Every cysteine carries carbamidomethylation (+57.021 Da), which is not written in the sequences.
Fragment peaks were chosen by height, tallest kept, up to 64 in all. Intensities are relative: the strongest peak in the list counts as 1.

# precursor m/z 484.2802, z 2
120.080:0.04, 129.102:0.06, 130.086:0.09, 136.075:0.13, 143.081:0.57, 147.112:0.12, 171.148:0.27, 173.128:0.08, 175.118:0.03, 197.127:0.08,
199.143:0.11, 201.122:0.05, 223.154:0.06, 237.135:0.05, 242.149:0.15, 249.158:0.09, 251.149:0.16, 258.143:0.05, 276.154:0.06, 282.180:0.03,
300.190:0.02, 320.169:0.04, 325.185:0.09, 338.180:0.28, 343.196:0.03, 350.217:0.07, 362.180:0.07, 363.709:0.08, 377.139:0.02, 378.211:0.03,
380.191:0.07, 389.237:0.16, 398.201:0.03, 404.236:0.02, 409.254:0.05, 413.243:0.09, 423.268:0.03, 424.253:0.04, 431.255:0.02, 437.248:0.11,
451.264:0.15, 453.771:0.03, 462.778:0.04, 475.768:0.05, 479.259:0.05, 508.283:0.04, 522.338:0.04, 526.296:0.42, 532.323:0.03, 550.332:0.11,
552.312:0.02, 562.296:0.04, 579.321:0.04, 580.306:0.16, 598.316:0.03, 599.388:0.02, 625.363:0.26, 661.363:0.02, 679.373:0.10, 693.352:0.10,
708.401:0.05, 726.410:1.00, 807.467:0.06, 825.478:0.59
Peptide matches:
  [+43.0058]-VVTVHLEK: 99%
Elemental formula: C43H74N12O13 | Backbone bonds with an ion: 7 of 7 | From protein: Nuclear migration protein nudC (NUDC, Q9Y266) | Measured neutral mass: 966.546 Da | Order not fixed by the main ion series: none
Interpreted peaks: 129.10 -> y1-H2O+ | 130.09 -> y1-NH3+ | 143.08 -> b1+ | 147.11 -> y1+ | 173.13 -> internal-VT-CO | 201.12 -> internal-VT | 223.15 -> internal-HL-CO | 237.14 -> internal-VH | 242.15 -> b2+ | 251.15 -> internal-HL | 258.14 -> y2-H2O+ | 276.15 -> y2+ | 282.18 -> internal-VTV-H2O | 300.19 -> internal-VTV | 320.17 -> internal-TVH-H2O | 325.19 -> b3-H2O+ | 338.18 -> internal-TVH | 343.20 -> b3+ | 350.22 -> internal-VHL | 362.18 -> internal-HLE-H2O | 363.71 -> y6++ | 380.19 -> internal-HLE | 389.24 -> y3+ | 404.24 -> y7-H2O++ | 413.24 -> y7++ | 424.25 -> b4-H2O+ | 437.25 -> internal-VTVH | 451.26 -> internal-TVHL | 475.77 -> precursor-NH3++ | 479.26 -> internal-VHLE | 508.28 -> y4-H2O+ | 526.30 -> y4+ | 579.32 -> b5+ | 625.36 -> y5+ | 708.40 -> y6-H2O+ | 726.41 -> y6+ | 807.47 -> y7-H2O+ | 825.48 -> y7+

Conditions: Source species: Homo sapiens. Sample details: run type: fraction series; strain: HEK293; material: cells; dose: 1 mg peptide; fraction: 03. Proteins were proteolysed with trypsin. Dissociation method: HCD.